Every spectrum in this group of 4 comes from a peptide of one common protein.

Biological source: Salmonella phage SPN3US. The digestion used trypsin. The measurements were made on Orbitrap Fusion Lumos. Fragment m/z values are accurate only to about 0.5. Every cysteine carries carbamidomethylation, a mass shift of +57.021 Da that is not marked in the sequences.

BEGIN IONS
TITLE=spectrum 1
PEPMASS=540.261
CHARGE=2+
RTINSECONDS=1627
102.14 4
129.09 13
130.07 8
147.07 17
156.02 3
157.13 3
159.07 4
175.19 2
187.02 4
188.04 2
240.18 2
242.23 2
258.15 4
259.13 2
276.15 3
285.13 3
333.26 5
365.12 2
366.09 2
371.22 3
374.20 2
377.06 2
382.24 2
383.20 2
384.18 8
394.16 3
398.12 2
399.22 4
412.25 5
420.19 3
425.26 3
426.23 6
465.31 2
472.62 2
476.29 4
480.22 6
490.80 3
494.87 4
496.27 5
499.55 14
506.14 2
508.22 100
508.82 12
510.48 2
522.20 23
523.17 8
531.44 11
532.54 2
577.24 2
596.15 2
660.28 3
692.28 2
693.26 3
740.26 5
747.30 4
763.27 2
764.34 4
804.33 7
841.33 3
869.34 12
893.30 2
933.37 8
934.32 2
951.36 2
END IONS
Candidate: RIEM[Oxidation]NSGEK (0.99)
Identified fragments:
147.07: y1
276.15: y2
333.26: y3
420.19: y4
399.22: b3
660.28: b5
747.30: b6
804.33: b7
933.37: b8
258.15: y2-H2O
382.24: b3-NH3
371.22: a3
129.09: a1 or y1-H2O
531.44: prec-H2O++
934.32: b8 iso1

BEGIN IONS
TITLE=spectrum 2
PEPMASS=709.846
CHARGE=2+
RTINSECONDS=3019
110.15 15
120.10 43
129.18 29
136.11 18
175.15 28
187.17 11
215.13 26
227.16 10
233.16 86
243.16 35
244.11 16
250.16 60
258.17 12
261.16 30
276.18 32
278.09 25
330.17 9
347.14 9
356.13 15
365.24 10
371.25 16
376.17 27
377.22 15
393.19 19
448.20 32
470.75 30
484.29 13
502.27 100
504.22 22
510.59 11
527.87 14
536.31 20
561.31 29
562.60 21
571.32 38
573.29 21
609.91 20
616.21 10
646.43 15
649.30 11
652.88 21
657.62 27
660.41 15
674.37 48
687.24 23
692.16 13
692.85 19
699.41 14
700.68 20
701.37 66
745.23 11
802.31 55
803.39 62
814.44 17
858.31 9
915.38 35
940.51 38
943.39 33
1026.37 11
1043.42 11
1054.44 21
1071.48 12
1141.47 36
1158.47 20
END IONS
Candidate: NYSNHELIAAMR (0.99)
Identified fragments:
175.15: y1
377.22: y3
448.20: y4
561.31: y5
674.37: y6
803.39: y7
940.51: y8
470.75: y8++
1054.44: y9
527.87: y9++
1141.47: y10
571.32: y10++
652.88: y11++
278.09: b2
365.24: b3
616.21: b5
745.23: b6
858.31: b7
347.14: b3-H2O
250.16: a2
700.68: prec-H2O++
110.15: imm(H)
136.11: imm(Y)

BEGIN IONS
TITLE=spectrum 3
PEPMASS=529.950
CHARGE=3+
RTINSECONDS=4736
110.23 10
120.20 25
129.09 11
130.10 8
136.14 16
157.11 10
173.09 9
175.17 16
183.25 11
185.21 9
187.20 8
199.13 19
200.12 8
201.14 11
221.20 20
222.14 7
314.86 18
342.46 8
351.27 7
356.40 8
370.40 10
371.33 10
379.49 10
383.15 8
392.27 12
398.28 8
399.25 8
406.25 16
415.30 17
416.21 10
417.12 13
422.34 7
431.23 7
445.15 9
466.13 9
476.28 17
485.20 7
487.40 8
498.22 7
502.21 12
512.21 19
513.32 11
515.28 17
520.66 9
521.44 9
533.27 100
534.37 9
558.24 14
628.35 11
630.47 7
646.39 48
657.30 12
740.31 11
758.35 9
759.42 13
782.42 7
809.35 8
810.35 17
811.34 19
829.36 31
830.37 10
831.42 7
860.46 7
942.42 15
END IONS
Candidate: CHM[Oxidation]LVTALLGTVTR (0.99)
Identified fragments:
175.17: y1
476.28: y4
533.27: y5
646.39: y6
759.42: y7
445.15: b3
558.24: b4
657.30: b5
758.35: b6
829.36: b7
415.30: b7++
942.42: b8
157.11: y1-H2O
515.28: y5-H2O
628.35: y6-H2O
740.31: b6-H2O
811.34: b7-H2O
417.12: a3
534.37: y5 iso1
830.37: b7 iso1

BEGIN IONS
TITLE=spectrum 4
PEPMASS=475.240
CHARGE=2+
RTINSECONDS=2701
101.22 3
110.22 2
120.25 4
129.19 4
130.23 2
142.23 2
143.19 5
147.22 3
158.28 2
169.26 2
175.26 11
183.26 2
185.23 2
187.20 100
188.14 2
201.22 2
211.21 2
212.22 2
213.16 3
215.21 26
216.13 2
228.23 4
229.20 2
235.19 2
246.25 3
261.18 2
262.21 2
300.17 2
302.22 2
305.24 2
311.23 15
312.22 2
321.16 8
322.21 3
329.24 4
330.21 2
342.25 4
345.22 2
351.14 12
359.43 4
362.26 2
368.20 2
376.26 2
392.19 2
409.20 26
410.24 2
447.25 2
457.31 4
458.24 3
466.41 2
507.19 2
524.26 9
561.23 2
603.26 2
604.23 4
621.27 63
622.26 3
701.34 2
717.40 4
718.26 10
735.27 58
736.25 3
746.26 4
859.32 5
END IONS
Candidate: TLNPDSFR (0.99)
Identified fragments:
175.26: y1
322.21: y2
409.20: y3
524.26: y4
621.27: y5
735.27: y6
368.20: y6++
215.21: b2
329.24: b3
507.19: y4-NH3
604.23: y5-NH3
717.40: y6-H2O
718.26: y6-NH3
311.23: b3-H2O
187.20: a2
466.41: prec-H2O++
410.24: y3 iso1
622.26: y5 iso1
736.25: y6 iso1

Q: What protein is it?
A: Uncharacterized protein (SPN3US_0031, G5DEC4).

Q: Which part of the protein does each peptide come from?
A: TLNPDSFR (160-167), RIEMNSGEK (202-210), NYSNHELIAAMR (285-296), CHMLVTALLGTVTR (452-465).

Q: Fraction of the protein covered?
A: Sequence coverage: 43/566 residues, 8%.